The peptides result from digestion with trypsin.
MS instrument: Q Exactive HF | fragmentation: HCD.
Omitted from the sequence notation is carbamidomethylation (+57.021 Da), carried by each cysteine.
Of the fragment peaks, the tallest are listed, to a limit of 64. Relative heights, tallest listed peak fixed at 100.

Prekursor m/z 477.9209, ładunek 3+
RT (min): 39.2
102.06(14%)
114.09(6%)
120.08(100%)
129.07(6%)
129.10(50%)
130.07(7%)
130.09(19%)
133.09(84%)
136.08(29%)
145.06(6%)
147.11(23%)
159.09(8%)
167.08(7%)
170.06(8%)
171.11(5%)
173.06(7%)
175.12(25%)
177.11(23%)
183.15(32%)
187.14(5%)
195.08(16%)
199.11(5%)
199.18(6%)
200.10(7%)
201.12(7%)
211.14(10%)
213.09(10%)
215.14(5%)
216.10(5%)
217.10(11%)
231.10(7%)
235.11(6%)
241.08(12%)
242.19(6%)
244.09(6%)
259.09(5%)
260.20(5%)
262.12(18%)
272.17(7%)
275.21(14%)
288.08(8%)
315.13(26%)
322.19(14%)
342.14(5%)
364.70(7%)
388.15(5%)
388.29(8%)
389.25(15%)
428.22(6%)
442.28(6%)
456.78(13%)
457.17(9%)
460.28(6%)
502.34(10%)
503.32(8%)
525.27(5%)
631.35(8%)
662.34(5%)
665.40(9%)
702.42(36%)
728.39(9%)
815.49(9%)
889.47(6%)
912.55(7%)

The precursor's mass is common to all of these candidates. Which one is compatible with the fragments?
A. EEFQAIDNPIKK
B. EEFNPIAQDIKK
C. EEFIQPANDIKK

EEFNPIAQDIKK, listed as B.

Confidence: very strong, 99%
Fragment ions: 120.08 is immonium F, 129.10 is y(1)-H2O, 702.42 is y(6), 315.13 is int AQD, 147.11 is y(1), 130.09 is y(1)-NH3, 275.21 is y(2), 102.06 is a(1), 456.78 is y(8)²⁺, 241.08 is b(2)-H2O, 388.29 is y(3), 503.32 is y(4), 912.55 is y(8), 231.10 is a(2), 428.22 is int IAQD, 525.27 is int PIAQD, 388.15 is b(3)-H2O, 259.09 is b(2)